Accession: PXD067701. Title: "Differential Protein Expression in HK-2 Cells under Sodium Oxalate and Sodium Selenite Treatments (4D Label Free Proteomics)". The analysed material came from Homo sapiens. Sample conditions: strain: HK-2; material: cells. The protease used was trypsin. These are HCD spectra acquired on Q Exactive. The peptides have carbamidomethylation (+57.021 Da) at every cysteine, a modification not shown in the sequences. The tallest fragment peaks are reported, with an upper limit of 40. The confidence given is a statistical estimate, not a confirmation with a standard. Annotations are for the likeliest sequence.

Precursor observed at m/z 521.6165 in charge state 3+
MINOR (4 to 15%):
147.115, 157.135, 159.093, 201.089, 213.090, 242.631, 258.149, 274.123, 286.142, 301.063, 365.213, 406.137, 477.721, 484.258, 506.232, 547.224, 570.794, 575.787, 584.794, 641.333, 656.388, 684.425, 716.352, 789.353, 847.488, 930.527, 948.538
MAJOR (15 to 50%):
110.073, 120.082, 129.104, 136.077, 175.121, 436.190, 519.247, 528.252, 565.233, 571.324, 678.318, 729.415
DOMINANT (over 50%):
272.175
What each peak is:
175.121: y1 +R
272.175: y2 +P
484.258: y4 +PD
242.631: y4++
716.352: y6 +TM
684.425: b6
847.488: b7 +Y
948.538: b8 +T
930.527: b8-H2O
157.135: a2
120.082: Imm-F
136.077: Imm-Y
Putative IDs: {"LAVRPFYTMPDPR": "99%"}
Modified residues: none
Molecular formula: C72H111N19O18S
Monoisotopic mass: 1561.8075 Da
Mass error: +12.9 ppm
Explained intensity: 36%
Bonds covered: 6 of 12
Protein match: Aspartate--tRNA ligase, cytoplasmic (DARS1, P14868)
Protein's organism: Homo sapiens
Residues the ladder does not order: L1-F6, P10-D11